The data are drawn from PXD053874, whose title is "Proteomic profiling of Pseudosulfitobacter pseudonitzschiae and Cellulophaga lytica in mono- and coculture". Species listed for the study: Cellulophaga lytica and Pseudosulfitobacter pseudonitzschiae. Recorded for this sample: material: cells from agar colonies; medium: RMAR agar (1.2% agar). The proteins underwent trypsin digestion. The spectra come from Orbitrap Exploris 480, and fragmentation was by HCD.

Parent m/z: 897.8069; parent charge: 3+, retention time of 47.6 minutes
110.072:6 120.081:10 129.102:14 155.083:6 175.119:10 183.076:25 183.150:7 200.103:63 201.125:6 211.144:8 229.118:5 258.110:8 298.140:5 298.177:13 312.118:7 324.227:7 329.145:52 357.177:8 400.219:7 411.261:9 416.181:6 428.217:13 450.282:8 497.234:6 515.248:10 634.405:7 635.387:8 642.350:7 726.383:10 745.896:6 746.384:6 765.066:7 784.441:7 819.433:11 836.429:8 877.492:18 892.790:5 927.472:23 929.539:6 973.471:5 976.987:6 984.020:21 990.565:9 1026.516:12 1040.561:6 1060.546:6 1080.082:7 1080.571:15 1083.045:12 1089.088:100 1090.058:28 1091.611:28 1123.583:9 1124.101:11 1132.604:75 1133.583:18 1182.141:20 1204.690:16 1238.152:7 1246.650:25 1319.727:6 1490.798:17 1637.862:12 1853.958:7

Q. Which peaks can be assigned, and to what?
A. immonium F = 120.081 | y1+ = 175.119 | b2-NH3+ = 183.076 | PL-CO internal = 183.150 | b2+ = 200.103 | LS internal = 201.125 | PL internal = 211.144 | EV internal = 229.118 | QE internal = 258.110 | SPL internal = 298.177 | b3-NH3+ = 312.118 | PLL internal = 324.227 | b3+ = 329.145 | QEV internal = 357.177 | a4+ = 400.219 | SPLL internal = 411.261 | b4+ = 428.217 | y3+ = 450.282 | b5-H2O+ = 497.234 | b5+ = 515.248 | y5+ = 634.405 | y13++ = 745.896 | y14++ = 819.433 | y7+ = 877.492 | y16++ = 927.472 | y17++ = 984.020 | y8+ = 990.565 | y18++ = 1040.561 | y19-H2O++ = 1080.082 | y19-NH3++ = 1080.571 | y19++ = 1089.088 | y9+ = 1091.611 | y20-H2O++ = 1123.583 | y20-NH3++ = 1124.101 | y20++ = 1132.604 | y21++ = 1182.141 | y10+ = 1204.690 | y22-NH3++ = 1238.152 | y22++ = 1246.650 | y11+ = 1319.727 | y13+ = 1490.798 | y14+ = 1637.862 | y16+ = 1853.958

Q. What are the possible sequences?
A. AQEVSPLLSEFGNDITLNEALFKR
Confidence: 99%

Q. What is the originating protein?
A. Oligopeptidase A (Celly_2107, F0REF3, Cellulophaga lytica), residues 85 to 108.

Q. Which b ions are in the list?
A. b2, b3, b4 and b5.

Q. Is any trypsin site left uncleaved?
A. missed=1; after K23.